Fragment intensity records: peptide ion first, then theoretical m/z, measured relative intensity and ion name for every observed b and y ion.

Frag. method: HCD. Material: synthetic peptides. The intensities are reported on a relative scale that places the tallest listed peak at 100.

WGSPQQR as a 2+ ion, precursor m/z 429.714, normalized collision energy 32
picco 175.1190 int. 18 y1
picco 244.1080 int. 13 b2
picco 264.6481 int. 16 y4(2+)
picco 303.1775 int. 9 y2
picco 308.1641 int. 3 y5(2+)
picco 331.1401 int. 6 b3
picco 431.2361 int. 10 y3
picco 528.2889 int. 60 y4
picco 615.3209 int. 34 y5
picco 672.3423 int. 100 y6

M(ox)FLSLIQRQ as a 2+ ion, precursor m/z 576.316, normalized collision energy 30
picco 295.1111 int. 48 b2
picco 408.1952 int. 47 b3
picco 429.2638 int. 1 y7(2+)
picco 431.2361 int. 2 y3
picco 495.2272 int. 5 b4
picco 544.3202 int. 52 y4
picco 608.3112 int. 1 b5
picco 657.4042 int. 21 y5
picco 744.4363 int. 100 y6
picco 857.5203 int. 65 y7
picco 1004.5887 int. 9 y8

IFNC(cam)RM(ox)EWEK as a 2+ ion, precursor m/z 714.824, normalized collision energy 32
picco 147.1128 int. 100 y1
picco 261.1598 int. 40 b2
picco 276.1554 int. 55 y2
picco 375.2027 int. 7 b3
picco 462.2347 int. 50 y3
picco 484.2099 int. 7 b7(2+)
picco 527.7259 int. 2 y7(2+)
picco 535.2333 int. 5 b4
picco 577.2495 int. 7 b8(2+)
picco 584.7473 int. 29 y8(2+)
picco 591.2773 int. 10 y4
picco 641.7708 int. 7 b9(2+)
picco 658.2816 int. 64 y9(2+)
picco 691.3344 int. 14 b5
picco 738.3127 int. 7 y5
picco 838.3698 int. 5 b6
picco 894.4138 int. 7 y6
picco 967.4124 int. 55 b7
picco 1054.4445 int. 7 y7
picco 1153.4917 int. 38 b8
picco 1168.4874 int. 33 y8
picco 1282.5343 int. 31 b9
picco 1315.5558 int. 7 y9

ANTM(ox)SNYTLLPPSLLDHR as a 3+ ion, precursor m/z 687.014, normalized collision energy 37
picco 175.1190 int. 20 y1
picco 186.0873 int. 6 b2
picco 287.1350 int. 3 b3
picco 312.1779 int. 100 y2
picco 327.1901 int. 1 y5(2+)
picco 370.7061 int. 1 y6(2+)
picco 419.2325 int. 19 y7(2+)
picco 427.2048 int. 3 y3
picco 434.1704 int. 2 b4
picco 467.7589 int. 32 y8(2+)
picco 521.2025 int. 1 b5
picco 540.2889 int. 6 y4
picco 635.2454 int. 3 b6
picco 653.3729 int. 6 y5
picco 740.4050 int. 14 y6
picco 798.3087 int. 3 b7
picco 837.4577 int. 41 y7
picco 899.3564 int. 1 b8
picco 934.5105 int. 66 y8
picco 1012.4404 int. 2 b9
picco 1047.5946 int. 4 y9
picco 1160.6786 int. 1 y10

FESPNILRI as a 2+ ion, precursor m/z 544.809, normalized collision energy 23
picco 277.1183 int. 67 b2
picco 288.2030 int. 6 y2
picco 363.2371 int. 18 y6(2+)
picco 364.1503 int. 28 b3
picco 401.2871 int. 11 y3
picco 406.7531 int. 47 y7(2+)
picco 479.2613 int. 6 b8(2+)
picco 514.3712 int. 4 y4
picco 628.4141 int. 4 y5
picco 688.3301 int. 3 b6
picco 725.4669 int. 54 y6
picco 801.4141 int. 2 b7
picco 812.4988 int. 100 y7
picco 941.5414 int. 8 y8